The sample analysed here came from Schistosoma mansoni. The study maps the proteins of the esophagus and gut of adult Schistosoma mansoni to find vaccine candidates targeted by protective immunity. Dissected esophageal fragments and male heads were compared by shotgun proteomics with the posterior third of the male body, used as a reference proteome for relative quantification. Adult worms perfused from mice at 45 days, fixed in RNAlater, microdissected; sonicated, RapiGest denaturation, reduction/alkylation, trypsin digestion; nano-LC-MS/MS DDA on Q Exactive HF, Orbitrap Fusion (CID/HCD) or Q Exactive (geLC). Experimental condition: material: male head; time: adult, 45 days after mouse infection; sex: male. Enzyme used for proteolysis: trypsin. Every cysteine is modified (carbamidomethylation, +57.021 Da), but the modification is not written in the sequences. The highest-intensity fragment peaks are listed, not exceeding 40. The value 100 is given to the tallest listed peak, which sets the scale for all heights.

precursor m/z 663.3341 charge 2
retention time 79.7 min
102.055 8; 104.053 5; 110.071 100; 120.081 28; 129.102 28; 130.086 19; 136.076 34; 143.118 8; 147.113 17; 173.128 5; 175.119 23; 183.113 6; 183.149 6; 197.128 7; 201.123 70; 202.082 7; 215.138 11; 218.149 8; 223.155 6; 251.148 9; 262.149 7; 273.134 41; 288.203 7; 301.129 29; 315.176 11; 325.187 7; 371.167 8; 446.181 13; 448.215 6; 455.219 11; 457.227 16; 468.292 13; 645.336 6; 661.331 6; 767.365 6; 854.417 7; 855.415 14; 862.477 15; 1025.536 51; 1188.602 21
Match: HYYSLPINYR
Match confidence: 0.90
Chemical formula: C63H88N16O16
Calculated monoisotopic mass: 1324.6564 Da
Bonds covered: 4 of 9
From protein: 26S proteasome non-ATPase regulatory subunit 14 (SmPOH, O16154)
Residues: 202-211
Species: Schistosoma mansoni
Order taken from the database: S4-Y9
Fragment annotation: 110.071 is H immonium, 201.123 is int SL, 1025.536 is y8+, 273.134 is a2+, 136.076 is Y immonium, 301.129 is b2+, 175.119 is y1+, 1188.602 is y9+, 862.477 is y7+, 446.181 is b3-H2O+, 325.187 is int PIN, 645.336 is y5-NH3+, 183.113 is int SL-H2O, 173.128 is int SL-CO